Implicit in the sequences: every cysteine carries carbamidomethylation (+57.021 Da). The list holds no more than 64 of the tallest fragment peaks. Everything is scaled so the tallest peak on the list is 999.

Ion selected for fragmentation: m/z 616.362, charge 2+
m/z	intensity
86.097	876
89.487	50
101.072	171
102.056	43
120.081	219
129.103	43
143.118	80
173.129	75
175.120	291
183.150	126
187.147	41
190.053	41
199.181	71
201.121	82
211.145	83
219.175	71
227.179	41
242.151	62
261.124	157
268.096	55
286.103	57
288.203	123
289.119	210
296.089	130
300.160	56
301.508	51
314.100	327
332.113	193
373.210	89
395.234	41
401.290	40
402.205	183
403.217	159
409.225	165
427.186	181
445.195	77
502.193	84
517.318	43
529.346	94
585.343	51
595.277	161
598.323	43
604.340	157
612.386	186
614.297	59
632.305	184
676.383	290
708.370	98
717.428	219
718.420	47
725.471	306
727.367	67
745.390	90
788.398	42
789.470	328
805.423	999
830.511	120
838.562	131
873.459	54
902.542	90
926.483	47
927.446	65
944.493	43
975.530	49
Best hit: [+27.9949]-PYLLISTQIR 85%; alternatively another sequence or form 15%
Chemical formula: C57H94N14O16 | Monoisotopic mass: 1230.6972 Da | Explained intensity: 29% | Bond coverage: 7 of 9 | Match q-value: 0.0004 | Protein match: GTP cyclohydrolase 1 feedback regulatory protein (GCHFR, P30047) | Protein positions: 2-11 | Residues whose order the peaks leave open: P1-Y2, T7-Q8
Assigned peaks: 86.097: immonium L/I, 101.072: immonium Q, 175.120: y1, 261.124: a2, 288.203: y2, 289.119: b2, 402.205: b3, 517.318: y4, 604.340: y5, 717.428: y6, 830.511: y7

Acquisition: Derived from Homo sapiens. Sample conditions: material: kidney biopsy, formalin-fixed paraffin-embedded; clinical group: focal segmental glomerulosclerosis (children). Digestion: trypsin. Acquisition: HCD on Q Exactive HF.